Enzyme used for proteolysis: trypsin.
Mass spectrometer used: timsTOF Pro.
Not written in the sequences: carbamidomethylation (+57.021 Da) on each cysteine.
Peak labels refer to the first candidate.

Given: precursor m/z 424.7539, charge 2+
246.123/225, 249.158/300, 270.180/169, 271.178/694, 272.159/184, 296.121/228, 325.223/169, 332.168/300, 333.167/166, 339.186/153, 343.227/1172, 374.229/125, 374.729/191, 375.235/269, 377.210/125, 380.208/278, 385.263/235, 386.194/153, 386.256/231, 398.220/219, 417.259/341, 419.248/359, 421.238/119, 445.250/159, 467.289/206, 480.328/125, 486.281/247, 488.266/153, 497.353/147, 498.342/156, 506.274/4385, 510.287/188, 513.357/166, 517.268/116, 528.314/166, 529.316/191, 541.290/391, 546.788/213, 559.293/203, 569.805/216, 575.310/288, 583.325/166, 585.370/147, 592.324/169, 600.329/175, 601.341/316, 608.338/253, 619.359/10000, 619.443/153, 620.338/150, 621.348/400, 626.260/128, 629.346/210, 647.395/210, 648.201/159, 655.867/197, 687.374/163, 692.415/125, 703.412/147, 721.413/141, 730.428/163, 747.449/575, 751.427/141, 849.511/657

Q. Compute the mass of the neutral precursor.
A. 847.493 Da, obtained as 2 × (m/z − 1.00728).

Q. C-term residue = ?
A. Arginine, symbol R.

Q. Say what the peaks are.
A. y3 +MLR at 419.248; y4 +S at 506.274; y5 +L at 619.359; y6 +K at 747.449; y6^2+ at 374.229; b3 +TKL at 343.227; y2-17 at 271.178; y4-18 at 488.266; y5-18 at 601.341; y6-17 at 730.428; b3-18 at 325.223

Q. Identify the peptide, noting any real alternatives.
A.
  TKLSMLR [0.98]

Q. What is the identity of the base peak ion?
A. m/z 619.359 is identified as y5, representing the last 5 residues (LSMLR), charge 1+.

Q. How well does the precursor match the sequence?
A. The error is -2.0 ppm relative to the theoretical m/z of 424.7548.